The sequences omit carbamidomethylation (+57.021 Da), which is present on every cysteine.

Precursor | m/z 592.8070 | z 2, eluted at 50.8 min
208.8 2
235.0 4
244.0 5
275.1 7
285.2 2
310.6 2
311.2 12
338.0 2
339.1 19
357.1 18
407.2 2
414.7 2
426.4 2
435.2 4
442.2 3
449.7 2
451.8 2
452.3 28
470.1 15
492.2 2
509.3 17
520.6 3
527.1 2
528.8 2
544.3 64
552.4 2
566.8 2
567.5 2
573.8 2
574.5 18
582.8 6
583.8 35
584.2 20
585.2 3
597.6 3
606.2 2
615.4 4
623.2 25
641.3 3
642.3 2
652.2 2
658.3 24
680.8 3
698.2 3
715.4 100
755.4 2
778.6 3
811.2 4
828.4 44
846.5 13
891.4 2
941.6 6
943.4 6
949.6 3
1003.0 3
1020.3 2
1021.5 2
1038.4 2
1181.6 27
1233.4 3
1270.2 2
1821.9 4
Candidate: ENILGNPGDGAK
Match confidence: 99%
Could also be: none
Theoretical neutral mass: 1183.5833 Da
Mass error: +13.6 ppm
Bonds covered: 6 of 11
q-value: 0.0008
Source protein: Acyl-CoA dehydrogenase (acdA1, A0A975GL43)
Protein positions: 225-236
Neutral mass: 1183.599 Da
Residues whose order the peaks leave open: E1-N2, P7-D9, G10-K12
Assigned peaks:
715.4 → y8
544.3 → y6
828.4 → y9
583.8 → parent-H2O 2+
452.3 → b4-H2O
623.2 → b6-H2O
658.3 → y7
339.1 → b3-H2O
357.1 → b3
509.3 → b5-H2O
470.1 → b4
275.1 → y3
941.6 → y10
244.0 → b2
949.6 → b10-H2O
698.2 → y8-NH3
442.2 → a4
1020.3 → b11-H2O

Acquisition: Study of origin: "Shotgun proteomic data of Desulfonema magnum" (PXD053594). The sample comes from Desulfonema magnum str. Montpellier. Recorded for this sample: material: cells; medium: benzoate; extract: whole-cell lysate, in-solution tryptic digest (shotgun). For digestion, trypsin was used. Measured on Bruker Daltonics amaZon series. Fragment tolerance: 0.5 m/z.